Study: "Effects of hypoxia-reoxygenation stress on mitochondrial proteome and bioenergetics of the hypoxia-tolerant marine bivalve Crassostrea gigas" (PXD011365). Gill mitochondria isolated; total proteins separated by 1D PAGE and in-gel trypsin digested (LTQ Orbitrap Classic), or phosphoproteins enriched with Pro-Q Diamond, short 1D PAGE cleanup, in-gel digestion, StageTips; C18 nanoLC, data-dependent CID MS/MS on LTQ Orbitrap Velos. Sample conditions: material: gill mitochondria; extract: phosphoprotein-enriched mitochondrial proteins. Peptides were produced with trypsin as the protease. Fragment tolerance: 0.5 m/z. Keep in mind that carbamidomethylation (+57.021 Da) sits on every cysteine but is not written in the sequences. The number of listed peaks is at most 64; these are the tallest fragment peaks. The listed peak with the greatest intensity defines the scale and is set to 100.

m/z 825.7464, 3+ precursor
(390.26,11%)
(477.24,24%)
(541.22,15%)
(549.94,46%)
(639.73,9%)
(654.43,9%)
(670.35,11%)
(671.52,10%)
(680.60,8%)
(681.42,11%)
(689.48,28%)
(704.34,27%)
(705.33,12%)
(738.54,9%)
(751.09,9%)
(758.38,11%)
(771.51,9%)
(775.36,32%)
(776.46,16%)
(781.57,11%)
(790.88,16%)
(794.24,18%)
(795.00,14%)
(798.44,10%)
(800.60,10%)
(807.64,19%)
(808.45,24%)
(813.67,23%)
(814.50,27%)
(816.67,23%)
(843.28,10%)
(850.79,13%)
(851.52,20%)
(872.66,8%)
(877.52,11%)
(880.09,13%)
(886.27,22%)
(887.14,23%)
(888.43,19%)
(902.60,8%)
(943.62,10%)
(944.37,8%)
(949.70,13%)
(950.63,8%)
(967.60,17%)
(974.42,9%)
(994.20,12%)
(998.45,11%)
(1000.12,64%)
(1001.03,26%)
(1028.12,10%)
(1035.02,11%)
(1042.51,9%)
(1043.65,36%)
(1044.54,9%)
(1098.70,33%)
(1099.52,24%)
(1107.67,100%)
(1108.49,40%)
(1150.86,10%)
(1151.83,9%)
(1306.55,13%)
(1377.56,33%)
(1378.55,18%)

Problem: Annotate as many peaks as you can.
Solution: 390.26: y3 +QSR, 477.24: y4 +S, 704.34: y6 +NL, 775.36: y7 +A, 888.43: y8 +L, 549.94: y10^2+ +PI, 998.45: y18^2+, 1042.51: y19^2+ +S, 1306.55: b11, 1377.56: b12 +A, 689.48: b12^2+, 850.79: b15^2+ +PIL, 943.62: b17^2+ +AN, 1000.12: b18^2+ +L, 1043.65: b19^2+ +S, 1107.67: b20^2+ +Q, 758.38: y7-NH3, 877.52: b16-H2O^2+, 1098.70: y10 or b20-H2O^2+, 705.33: y6 isotope, 776.46: y7 isotope, 1378.55: b12 isotope

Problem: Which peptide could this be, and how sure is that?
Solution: DYNSNADLHYLAPILANLSQSR, 99%

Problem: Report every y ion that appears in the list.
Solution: y3, y4, y6, y7, y8, y10, y18 and y19.

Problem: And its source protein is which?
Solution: Protein HGH1 homolog (CGI_10024527, K1QN54), residues 210 to 231 (other genes whose proteins hold it: 1).

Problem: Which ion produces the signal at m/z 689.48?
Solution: m/z 689.48 is due to b12^2+, that is, the first 12 residues (DYNSNADLHYLA), charge 2+.